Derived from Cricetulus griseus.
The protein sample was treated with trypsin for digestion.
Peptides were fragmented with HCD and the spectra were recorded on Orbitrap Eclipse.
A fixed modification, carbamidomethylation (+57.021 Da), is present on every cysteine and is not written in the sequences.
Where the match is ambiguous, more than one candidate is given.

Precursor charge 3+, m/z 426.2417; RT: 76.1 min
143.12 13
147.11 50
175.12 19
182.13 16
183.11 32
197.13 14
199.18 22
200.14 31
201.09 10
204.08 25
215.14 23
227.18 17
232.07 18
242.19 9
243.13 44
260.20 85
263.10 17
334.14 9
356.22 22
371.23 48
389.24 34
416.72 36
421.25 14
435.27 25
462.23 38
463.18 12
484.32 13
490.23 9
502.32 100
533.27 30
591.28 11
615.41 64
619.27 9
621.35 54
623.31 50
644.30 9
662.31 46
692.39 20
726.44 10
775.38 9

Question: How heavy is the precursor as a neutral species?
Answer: Neutral mass: 1275.703 Da; formula: (m/z − 1.00728) × 3.

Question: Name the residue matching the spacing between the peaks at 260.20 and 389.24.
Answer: Peak-to-peak difference 129.04; matches glutamate (E), residue mass 129.04.

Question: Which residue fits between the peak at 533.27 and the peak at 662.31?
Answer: The spacing of 129.04 matches glutamate (E), whose residue mass is 129.04.

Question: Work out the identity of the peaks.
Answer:
147.11,y1 +K
260.20,y2 +I
389.24,y3 +E
502.32,y4 +L
615.41,y5 +L
200.14,b2 +AK
462.23,b4 +FD
533.27,b5 +A
662.31,b6 +E
242.19,y2-H2O
371.23,y3-H2O
726.44,y6-H2O
182.13,b2-H2O
183.11,b2-NH3
644.30,b6-H2O
199.18,internal LL-CO
201.09,internal AE
215.14,internal EL-CO
227.18,internal LL
243.13,internal EL
263.10,internal FD
334.14,internal FDA
356.22,internal ELL
463.18,internal FDAE

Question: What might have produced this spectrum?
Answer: AKFDAELLEIK
Match probability: 0.99

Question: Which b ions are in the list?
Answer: b2, b4, b5 and b6.

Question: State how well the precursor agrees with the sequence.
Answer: The calculated value is m/z 426.2431, and the resulting error is -3.3 ppm.

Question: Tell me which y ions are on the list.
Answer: y1, y2, y3, y4 and y5.

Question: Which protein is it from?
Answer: Protein FAM26D (I79_018607, G3I563), residues 425 to 435; number of other genes with the same peptide: 1.